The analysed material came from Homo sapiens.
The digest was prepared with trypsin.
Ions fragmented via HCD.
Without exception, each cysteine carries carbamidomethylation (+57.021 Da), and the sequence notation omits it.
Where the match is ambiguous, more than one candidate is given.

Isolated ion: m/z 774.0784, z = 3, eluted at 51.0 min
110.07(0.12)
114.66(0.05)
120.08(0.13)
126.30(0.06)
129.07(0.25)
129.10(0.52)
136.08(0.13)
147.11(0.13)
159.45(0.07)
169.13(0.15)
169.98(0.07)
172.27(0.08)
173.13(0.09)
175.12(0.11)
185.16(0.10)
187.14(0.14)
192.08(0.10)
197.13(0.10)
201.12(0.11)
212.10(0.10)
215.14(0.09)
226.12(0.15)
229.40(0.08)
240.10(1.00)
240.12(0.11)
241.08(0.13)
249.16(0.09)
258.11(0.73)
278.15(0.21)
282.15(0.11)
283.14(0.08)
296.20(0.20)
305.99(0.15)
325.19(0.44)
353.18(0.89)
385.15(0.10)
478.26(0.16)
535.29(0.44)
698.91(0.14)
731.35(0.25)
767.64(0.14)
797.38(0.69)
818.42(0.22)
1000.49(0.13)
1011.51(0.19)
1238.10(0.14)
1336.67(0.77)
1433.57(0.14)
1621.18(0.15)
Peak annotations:
* 120.08 = imm F
* 129.10 = y1-H2O
* 147.11 = y1
* 169.13 = int. PV-CO
* 173.13 = int. VT-CO
* 187.14 = int. TI-CO
* 197.13 = int. PV
* 201.12 = int. VT
* 215.14 = int. TI
* 240.10 = b2-H2O
* 241.08 = b2-NH3
* 258.11 = b2
* 278.15 = y2
* 353.18 = b3-H2O
* 478.26 = y4
* 797.38 = y7
* 818.42 = y15++
* 1011.51 = y9
* 1336.67 = y12
Candidate: EQIVTIGNKPVETIGFDSIMK isolated at M+1
Conf.: 90%
Formula: C103H171N25O33S
Bonds covered: 8 of 20
From protein: Tubulin-specific chaperone E (TBCE, Q15813)
Protein's organism: Homo sapiens
Precursor neutral mass: 2319.213 Da (M+1 peak)
Order taken from the database: E1-Q2, I3-I6, G7-K9, P10-E12, T13-I14, G15-D17, S18-I19